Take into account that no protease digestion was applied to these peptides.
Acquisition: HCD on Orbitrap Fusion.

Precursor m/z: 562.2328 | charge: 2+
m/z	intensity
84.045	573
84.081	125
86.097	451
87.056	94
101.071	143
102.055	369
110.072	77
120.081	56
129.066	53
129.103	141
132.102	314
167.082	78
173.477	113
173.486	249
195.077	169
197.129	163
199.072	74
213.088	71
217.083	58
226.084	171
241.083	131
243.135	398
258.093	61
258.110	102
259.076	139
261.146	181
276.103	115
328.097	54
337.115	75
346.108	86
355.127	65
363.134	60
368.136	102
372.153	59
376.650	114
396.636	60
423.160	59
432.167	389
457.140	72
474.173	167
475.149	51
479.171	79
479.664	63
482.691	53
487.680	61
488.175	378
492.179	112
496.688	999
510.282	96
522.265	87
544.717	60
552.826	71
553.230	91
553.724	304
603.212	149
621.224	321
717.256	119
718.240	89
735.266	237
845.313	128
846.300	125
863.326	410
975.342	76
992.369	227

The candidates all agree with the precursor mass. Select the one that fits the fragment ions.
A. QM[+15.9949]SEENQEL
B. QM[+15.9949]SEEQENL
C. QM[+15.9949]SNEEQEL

QM[+15.9949]SEENQEL, labeled A. The matched b and y ions number 9 for A, 6 for B and 7 for C.

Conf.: secure
Peak labels:
* 84.045 = immonium E-H2O
* 86.097 = immonium L/I
* 863.326 = b7
* 243.135 = y2-H2O
* 102.055 = immonium E
* 621.224 = b5
* 132.102 = y1
* 553.724 = precursor-NH3++
* 735.266 = b6
* 992.369 = b8
* 261.146 = y2
* 474.173 = b4-H2O
* 603.212 = b5-H2O
* 101.071 = a1
* 259.076 = b2-NH3
* 845.313 = b7-H2O
* 846.300 = b7-NH3
* 717.256 = b6-H2O
* 276.103 = b2
* 492.179 = b4
* 258.110 = QE internal
* 87.056 = immonium N
* 553.230 = precursor-H2O++
* 718.240 = b6-NH3
* 346.108 = b3-NH3
* 975.342 = b8-NH3
* 199.072 = SE-H2O internal
* 258.093 = b2-H2O
* 363.134 = b3
* 372.153 = ENQ internal
* 217.083 = SE internal
* 475.149 = b4-NH3